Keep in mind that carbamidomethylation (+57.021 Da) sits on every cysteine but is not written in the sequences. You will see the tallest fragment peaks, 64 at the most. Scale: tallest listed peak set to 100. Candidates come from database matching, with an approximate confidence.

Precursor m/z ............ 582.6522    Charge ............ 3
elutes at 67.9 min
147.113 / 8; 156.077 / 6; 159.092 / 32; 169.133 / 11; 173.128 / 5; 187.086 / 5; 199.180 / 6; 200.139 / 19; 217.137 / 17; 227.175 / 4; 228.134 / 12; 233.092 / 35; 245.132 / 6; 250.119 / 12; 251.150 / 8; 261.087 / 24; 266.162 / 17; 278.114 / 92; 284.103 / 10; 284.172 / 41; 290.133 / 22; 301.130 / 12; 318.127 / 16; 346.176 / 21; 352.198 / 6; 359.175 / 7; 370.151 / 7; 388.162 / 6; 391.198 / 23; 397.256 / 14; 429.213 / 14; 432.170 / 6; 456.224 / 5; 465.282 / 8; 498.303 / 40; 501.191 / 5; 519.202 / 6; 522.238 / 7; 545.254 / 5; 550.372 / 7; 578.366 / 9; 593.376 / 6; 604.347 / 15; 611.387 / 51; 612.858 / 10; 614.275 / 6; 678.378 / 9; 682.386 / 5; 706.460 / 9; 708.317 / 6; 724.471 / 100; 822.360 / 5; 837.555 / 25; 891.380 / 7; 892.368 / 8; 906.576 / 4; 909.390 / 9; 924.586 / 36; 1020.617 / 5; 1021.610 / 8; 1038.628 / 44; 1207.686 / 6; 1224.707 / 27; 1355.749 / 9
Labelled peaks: y1 (147.113) | imm(W) (159.092) | internal IL-CO (199.180) | internal NI-CO (200.139) | internal IM-CO (217.137) | internal IL (227.175) | internal NI (228.134) | internal IM (245.132) | a2 (250.119) | internal LH (251.150) | b2-NH3 (261.087) | y2-H2O (266.162) | b2 (278.114) | y2 (284.172) | internal MW-CO (290.133) | internal WN (301.130) | internal MW (318.127) | internal TLH (352.198) | internal NIM (359.175) | internal WNS-H2O (370.151) | internal WNS (388.162) | b3 (391.198) | y3 (397.256) | internal MWN (432.170) | internal LTLH (465.282) | y4 (498.303) | internal MWNS (519.202) | b4 (522.238) | internal NIMW (545.254) | y5-H2O (593.376) | y10-NH3++ (604.347) | y5 (611.387) | y10++ (612.858) | y11++ (678.378) | y6-H2O (706.460) | b5 (708.317) | y6 (724.471) | b6 (822.360) | y7 (837.555) | b7-H2O (891.380) | b7-NH3 (892.368) | y8-H2O (906.576) | b7 (909.390) | y8 (924.586) | y9-H2O (1020.617) | y9-NH3 (1021.610) | y9 (1038.628) | y10-NH3 (1207.686) | y10 (1224.707) | y11 (1355.749)
Sequence: YNIMWNSILLTLHK [almost certain, 99%]
Theoretical neutral mass: 1744.9334 Da; Mass error: +0.8 ppm; Bond coverage: 12 of 13; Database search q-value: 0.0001; Measured neutral mass: 1744.935 Da; Residues the ladder does not order: Y1-N2

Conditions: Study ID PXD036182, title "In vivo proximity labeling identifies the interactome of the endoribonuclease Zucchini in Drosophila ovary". Organism of origin: Drosophila melanogaster. The sample: material: ovary; genotype: transgenic Zucchini-TurboID; treatment: bait: Zucchini-TurboID; extract: streptavidin-enriched biotinylated peptides. The peptides result from digestion with trypsin. Acquired on Orbitrap Eclipse with HCD.